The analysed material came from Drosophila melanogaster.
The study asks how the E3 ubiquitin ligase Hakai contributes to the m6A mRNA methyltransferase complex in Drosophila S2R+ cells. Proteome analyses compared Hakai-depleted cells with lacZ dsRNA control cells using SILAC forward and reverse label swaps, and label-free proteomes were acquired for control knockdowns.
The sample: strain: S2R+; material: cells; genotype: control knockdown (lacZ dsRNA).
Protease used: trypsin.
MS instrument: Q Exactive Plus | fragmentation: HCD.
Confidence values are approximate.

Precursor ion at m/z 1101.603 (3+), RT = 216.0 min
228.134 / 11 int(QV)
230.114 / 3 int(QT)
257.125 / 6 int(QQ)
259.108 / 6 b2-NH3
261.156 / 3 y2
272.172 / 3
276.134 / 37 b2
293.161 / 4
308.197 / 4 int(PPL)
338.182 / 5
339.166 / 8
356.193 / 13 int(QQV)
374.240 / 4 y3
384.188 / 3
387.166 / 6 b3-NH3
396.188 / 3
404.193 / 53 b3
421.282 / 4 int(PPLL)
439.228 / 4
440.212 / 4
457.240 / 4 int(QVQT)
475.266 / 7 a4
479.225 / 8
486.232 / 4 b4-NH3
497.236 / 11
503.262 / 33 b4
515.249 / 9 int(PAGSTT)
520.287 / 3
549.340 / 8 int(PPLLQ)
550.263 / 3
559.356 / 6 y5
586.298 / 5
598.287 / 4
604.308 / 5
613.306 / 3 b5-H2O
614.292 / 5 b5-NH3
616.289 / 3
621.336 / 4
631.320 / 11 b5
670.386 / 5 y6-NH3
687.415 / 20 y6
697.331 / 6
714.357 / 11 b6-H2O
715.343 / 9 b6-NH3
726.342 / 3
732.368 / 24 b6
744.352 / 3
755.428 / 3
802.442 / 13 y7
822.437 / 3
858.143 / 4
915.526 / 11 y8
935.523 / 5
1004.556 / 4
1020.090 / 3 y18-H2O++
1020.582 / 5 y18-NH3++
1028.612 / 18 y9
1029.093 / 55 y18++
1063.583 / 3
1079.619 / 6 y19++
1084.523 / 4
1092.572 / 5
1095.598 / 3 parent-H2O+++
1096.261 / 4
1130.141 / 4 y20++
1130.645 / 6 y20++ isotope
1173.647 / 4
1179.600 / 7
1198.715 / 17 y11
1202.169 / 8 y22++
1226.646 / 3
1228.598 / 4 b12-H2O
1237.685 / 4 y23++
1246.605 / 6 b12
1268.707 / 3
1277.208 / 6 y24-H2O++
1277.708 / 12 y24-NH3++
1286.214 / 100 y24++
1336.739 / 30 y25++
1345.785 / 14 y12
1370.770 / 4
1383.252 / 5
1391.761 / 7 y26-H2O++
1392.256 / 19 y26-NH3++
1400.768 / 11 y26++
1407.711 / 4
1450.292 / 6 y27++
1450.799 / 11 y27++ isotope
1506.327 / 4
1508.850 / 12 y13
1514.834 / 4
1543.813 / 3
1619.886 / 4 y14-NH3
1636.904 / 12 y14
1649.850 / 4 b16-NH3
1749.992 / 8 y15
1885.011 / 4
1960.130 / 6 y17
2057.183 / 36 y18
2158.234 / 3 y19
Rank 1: FQQVQTPAGSTTPPLLQYFGILLDQGKLNK
Confidence: secure, 99%
PTMs: none
Calculated mass: 3301.7711 Da
Matched intensity: 82%
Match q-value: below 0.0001
Source protein: Clathrin heavy chain (Chc, P29742)
Residues: 401-430
Protein's organism: Drosophila melanogaster
Precursor neutral mass: 3301.787 Da